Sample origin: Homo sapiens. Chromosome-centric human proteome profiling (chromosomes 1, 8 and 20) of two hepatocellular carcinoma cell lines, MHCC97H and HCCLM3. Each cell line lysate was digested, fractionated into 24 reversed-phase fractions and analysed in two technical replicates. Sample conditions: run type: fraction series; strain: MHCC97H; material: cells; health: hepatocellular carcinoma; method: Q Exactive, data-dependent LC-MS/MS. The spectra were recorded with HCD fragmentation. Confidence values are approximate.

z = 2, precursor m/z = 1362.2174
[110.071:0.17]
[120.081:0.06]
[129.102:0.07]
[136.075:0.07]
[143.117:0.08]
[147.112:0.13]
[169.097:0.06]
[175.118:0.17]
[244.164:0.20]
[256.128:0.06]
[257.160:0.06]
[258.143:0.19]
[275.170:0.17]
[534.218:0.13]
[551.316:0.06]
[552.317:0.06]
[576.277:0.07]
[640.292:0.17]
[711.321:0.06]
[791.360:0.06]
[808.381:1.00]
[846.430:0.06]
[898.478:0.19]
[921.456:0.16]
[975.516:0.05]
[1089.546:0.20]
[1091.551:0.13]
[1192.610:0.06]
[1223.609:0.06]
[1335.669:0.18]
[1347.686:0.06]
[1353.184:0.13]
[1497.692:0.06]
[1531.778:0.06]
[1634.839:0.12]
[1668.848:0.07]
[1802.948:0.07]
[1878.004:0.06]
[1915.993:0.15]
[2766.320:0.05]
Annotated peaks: y1 (147.112) | y2 (275.170) | y5 (640.292) | y6 (711.321) | y7 (808.381) | y8 (921.456) | y10 (1091.551) | y11 (1192.610) | b11 (1335.669) | b13 (1531.778) | b16 (1802.948) | b17 (1915.993) | y1-H2O (129.102) | y2-H2O (257.160) | y2-NH3 (258.143) | y7-NH3 (791.360) | b5-H2O (552.317) | prec-H2O²⁺ (1353.184) | PA internal (169.097) | PAS internal (256.128) | PASYD internal (534.218) | H immonium (110.071) | Y immonium (136.075)
Rank 1: LVQQTILC(cam)HQNPVTGLLPASYDQK - 90%
Intensity explained: 68%
Bonds covered: 9 of 23
Protein match: Phosphorylase b kinase regulatory subunit alpha, skeletal muscle isoform (PHKA1, P46020)
Observed mass: 2722.420 Da
Stretches of unproven order: L1-N11, P12-V13, G15-L16, S20-D22